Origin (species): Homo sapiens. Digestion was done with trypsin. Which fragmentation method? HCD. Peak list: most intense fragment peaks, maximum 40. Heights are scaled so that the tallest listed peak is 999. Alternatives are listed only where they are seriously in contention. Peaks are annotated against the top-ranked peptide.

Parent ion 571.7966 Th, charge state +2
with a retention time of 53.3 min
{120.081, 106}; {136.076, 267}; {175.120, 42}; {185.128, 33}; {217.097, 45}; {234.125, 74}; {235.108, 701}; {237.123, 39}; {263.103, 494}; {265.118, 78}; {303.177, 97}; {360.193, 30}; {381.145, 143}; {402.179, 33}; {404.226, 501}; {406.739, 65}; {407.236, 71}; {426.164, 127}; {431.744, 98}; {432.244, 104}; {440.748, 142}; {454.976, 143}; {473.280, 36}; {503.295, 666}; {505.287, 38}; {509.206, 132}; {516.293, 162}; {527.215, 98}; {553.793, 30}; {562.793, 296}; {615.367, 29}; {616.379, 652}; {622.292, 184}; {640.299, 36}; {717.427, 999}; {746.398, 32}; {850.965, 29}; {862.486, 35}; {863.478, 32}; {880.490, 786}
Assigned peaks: 175.120 = y1 | 303.177 = y2 | 404.226 = y3 | 503.295 = y4 | 616.379 = y5 | 717.427 = y6 | 880.490 = y7 | 440.748 = y7²⁺ | 263.103 = b2 | 426.164 = b3 | 527.215 = b4 | 640.299 = b5 | 862.486 = y7-H2O | 431.744 = y7-H2O²⁺ | 509.206 = b4-H2O | 622.292 = b5-H2O | 235.108 = a2 | 562.793 = parent-H2O²⁺ | 237.123 = internal YT-CO | 265.118 = internal YT | 120.081 = imm F | 136.076 = imm Y | 432.244 = y7-H2O²⁺ isotope
Shortlist: {"N[+0.9840]FYTLVTQR": "99%"}
Mass error: +1.6 ppm; Explained intensity: 87%; Backbone bonds with an ion: 7 of 8; From protein: Protocadherin beta-5 (PCDHB5, Q9Y5E4); Protein positions: 398-406; Residues the ladder does not order: N1-F2